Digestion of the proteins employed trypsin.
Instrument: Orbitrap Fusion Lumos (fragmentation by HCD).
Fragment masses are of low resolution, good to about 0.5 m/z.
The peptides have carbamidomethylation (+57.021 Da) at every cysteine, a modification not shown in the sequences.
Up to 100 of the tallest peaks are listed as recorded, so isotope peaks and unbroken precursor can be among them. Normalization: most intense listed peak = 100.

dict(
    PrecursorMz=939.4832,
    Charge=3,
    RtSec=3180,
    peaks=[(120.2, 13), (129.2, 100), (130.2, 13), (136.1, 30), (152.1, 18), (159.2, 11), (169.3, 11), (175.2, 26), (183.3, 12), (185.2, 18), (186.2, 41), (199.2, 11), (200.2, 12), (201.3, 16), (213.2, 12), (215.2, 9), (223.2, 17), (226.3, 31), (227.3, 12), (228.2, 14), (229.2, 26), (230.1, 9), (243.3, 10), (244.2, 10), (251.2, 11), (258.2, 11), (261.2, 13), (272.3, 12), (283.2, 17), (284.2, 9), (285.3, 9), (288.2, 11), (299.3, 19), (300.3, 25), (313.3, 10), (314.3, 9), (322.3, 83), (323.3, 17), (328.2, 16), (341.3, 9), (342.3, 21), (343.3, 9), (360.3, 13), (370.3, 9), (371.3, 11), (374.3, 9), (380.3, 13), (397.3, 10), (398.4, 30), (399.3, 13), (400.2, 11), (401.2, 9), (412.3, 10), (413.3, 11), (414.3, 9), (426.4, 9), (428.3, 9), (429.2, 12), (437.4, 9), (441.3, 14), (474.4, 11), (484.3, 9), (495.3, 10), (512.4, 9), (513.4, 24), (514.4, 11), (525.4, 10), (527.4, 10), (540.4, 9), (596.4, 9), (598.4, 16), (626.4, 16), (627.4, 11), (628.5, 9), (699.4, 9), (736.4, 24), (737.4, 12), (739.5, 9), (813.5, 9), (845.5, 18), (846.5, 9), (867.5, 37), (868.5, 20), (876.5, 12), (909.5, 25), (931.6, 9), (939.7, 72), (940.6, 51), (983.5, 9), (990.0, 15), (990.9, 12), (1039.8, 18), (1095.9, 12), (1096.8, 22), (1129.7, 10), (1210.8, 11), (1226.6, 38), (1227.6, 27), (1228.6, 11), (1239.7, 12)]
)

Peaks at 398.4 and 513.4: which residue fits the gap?
The observed gap, 115.0, agrees with the residue mass of aspartate (D), 115.0.

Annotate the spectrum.
y1 +R 175.2 | y2 +F 322.3 | y3 +D 437.4 | y6 +PMA 736.4 | y7 +M 867.5 | y9 +FD 1129.7 | y10 +P 1226.6 | y19++ 990.0 | y20++ +V 1039.8 | b3 +LGK 299.3 | b4 +V 398.4 | b5 +D 513.4 | b7 +IL 739.5 | b4-H2O 380.3 | b5-H2O 495.3 | b7++ or a4 370.3 | b6 or b13++ 626.4 | imm F 120.2 | b5 isotope 514.4 | y6 isotope 737.4 | y7 isotope 868.5 | y10 isotope 1227.6

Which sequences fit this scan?
LGKVDILVNNAGGGGPKPFDMPMADFR
How sure: 99%
Other possibilities: -

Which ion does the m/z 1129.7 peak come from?
At m/z 1129.7: y9, corresponding to the last 9 residues (FDMPMADFR), charge 1+.